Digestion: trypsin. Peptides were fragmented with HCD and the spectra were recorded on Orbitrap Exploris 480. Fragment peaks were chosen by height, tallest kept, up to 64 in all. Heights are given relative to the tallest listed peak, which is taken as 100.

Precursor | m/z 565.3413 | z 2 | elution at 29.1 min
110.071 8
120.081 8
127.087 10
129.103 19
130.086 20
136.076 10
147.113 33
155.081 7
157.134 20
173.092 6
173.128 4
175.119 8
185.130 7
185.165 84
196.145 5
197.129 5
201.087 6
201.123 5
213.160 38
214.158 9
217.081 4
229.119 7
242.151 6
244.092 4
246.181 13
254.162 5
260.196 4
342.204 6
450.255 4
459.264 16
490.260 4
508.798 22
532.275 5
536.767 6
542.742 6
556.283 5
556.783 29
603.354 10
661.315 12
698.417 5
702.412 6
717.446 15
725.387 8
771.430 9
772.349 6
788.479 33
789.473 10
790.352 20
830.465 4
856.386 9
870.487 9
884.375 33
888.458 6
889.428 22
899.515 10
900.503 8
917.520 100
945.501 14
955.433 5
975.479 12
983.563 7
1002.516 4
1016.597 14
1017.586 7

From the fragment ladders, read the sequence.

The precursor ion at m/z 565.3413 carries charge 2+, so its neutral mass is 1128.668 Da.

Series: y; read from: C-terminus; start: water plus a proton (19.018):
y1 147.113: +128.095 = K
y2 260.196: +113.083 = L/I
y ion 717.446: +457.250 = a gap of unknown composition
y ion 788.479: +71.033 = A
y ion 917.520: +129.041 = E
y ion 1016.597: +99.077 = V
Last y ion to MH+: 113.08 = L/I

With a proton (1.007) as the starting point, the b ladder from the N-terminus reads:
b2 213.160: +212.153 = possibly L/I + V
b3 342.204: +129.044 = E
b ion 870.487: +528.283 = a gap of unknown composition
b ion 983.563: +113.076 = L/I
Remainder from the last b ion to MH+ minus water: 128.10 = K

Partial sequence: LVEA[457.250]LK. Each L may be isoleucine.

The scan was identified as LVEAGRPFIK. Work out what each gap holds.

GRPF weighs 457.244, for the gap of 457.250.
Peptide mass: 1128.666 Da (calculated).

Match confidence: 0.99
Identified fragments:
y8 917.52
a2 185.17
b2 213.16
y7 788.48
y1 147.11
y9++ 508.80
y1-NH3 130.09
y1-H2O 129.10
y8++ 459.26
y6 717.45
y9 1016.60
y8-H2O 899.52
b8 870.49
imm(F) 120.08
y8-NH3 900.50
int VE 229.12
b9 983.56
b3 342.20
int EA 201.09
int EA-CO 173.09
int VE-CO 201.12
int RP 254.16
y8-H2O++ 450.26
y2 260.20